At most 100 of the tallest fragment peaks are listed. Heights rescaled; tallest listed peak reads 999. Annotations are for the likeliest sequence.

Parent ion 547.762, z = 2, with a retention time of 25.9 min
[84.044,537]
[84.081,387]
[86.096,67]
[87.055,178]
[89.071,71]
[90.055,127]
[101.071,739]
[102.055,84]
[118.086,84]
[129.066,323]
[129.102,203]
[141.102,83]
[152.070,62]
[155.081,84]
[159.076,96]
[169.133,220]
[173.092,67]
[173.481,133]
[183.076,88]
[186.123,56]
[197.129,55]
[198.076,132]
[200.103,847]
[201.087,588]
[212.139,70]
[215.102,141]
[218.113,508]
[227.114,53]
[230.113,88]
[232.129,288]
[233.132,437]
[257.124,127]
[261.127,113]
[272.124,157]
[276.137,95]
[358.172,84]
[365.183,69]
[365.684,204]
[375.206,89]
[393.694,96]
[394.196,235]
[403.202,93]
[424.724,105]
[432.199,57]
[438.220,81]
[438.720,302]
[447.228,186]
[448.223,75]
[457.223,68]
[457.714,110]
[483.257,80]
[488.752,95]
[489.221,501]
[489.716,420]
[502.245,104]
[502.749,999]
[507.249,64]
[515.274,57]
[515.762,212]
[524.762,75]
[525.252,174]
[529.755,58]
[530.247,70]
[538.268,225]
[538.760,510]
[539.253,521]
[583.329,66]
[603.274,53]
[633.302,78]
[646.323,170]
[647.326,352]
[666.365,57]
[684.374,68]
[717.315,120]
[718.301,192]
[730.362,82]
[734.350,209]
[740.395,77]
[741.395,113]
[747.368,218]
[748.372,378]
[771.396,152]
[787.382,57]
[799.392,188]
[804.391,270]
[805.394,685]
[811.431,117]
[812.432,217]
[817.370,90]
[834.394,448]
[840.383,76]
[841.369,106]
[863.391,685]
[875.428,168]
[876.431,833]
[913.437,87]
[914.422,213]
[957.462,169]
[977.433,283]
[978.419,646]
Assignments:
118.086	y1+
232.129	y2+
747.368	y6+
834.394	y7+
261.127	b2+
633.302	b5+
734.350	b6+
863.391	b7+
432.199	b7++
977.433	b8+
489.221	b8++
215.102	y2-NH3+
365.183	y6-H2O++
817.370	y7-NH3+
197.129	b2-CH4SO+
799.392	b7-CH4SO+
913.437	b8-CH4SO+
233.132	a2+
515.762	parent-CH4SO++
538.760	parent-H2O++
84.044	imm(E-H2O)
86.096	imm(L/I)
87.055	imm(N)
102.055	imm(E)
Potential peptides:
1. M[Oxidation]ISRETENV, 99%
Modifications: oxidation on M1; Matched intensity: 27%; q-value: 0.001; From protein: Spectrin alpha chain, non-erythrocytic 1 (SPTAN1, Q13813); Observed mass: 1093.509 Da
Further peaks fit a co-eluting peptide: KM[Oxidation]VGDVTGAQA [z=2] - y1+ 90.055, y2+ 218.113, b2+ 276.137, b3+ 375.206, b6+ 646.323, b8+ 804.391, b9+ 875.428

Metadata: The origin of the sample is Homo sapiens. The study characterises the HLA class I immunopeptidome of an Ewing sarcoma cell line expressing HLA-A*02:01 to find presented epitopes of the tumour-associated antigen LOXHD1. Cells were analysed before and after interferon gamma exposure, and the eluted peptides were fractionated into pools before LC-MS. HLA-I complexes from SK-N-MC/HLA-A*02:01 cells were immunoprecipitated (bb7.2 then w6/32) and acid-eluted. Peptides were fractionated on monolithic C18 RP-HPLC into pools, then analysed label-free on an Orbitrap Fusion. Sample conditions: run type: fraction series; strain: SK-N-MC expressing HLA-A*02:01; material: cells; health: Ewing sarcoma; treatment: interferon gamma; dose: 100 IU/mL; time: 24 h; extract: HLA class I peptides (bb7.2 immunoprecipitation); fraction: 10. Digestion protocol: none (no protease). Acquisition: HCD on Orbitrap Fusion.